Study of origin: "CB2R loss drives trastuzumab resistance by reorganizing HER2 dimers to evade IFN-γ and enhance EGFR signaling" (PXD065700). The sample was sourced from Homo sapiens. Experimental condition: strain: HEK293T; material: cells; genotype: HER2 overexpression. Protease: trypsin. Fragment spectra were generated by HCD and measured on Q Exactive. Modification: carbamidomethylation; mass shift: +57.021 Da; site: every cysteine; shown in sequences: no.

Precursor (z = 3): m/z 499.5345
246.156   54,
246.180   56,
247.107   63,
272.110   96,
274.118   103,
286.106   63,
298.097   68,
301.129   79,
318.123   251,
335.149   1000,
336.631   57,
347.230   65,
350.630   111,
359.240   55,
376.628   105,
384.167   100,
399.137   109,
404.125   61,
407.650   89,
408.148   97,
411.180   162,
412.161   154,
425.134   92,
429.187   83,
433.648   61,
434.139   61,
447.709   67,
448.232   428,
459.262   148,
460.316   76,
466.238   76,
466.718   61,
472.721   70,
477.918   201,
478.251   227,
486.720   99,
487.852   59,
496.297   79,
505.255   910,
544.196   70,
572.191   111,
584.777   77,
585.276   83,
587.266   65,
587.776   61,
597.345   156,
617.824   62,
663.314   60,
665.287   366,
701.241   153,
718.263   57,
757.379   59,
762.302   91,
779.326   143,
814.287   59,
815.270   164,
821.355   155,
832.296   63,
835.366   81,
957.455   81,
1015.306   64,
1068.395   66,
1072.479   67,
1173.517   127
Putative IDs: {"QYHCENCGICR": "99%"}
Elemental formula: C58H89N21O20S3
Calculated mass: 1495.5755 Da
Error: +4.1 ppm
Bond coverage: 6 of 10
Measured neutral mass: 1495.582 Da
Assigned peaks: b2-18 = 274.118, b4-18^2 = 286.106, int(HC) = 298.097, int(YH) = 301.129, y2-17 = 318.123, y2 = 335.149, b5-18^2 = 350.630, int(CEN) = 404.125, b6-18^2 = 407.650, b3-18 = 411.180, b3-17 = 412.161, b3 = 429.187, y3 = 448.232, y4 = 505.255, b4-17 = 572.191, y5 = 665.287, b5-17 = 701.241, b5 = 718.263, y6-17 = 762.302, y6 = 779.326, b6-18 = 814.287, b6-17 = 815.270, b6 = 832.296, y8 = 1068.395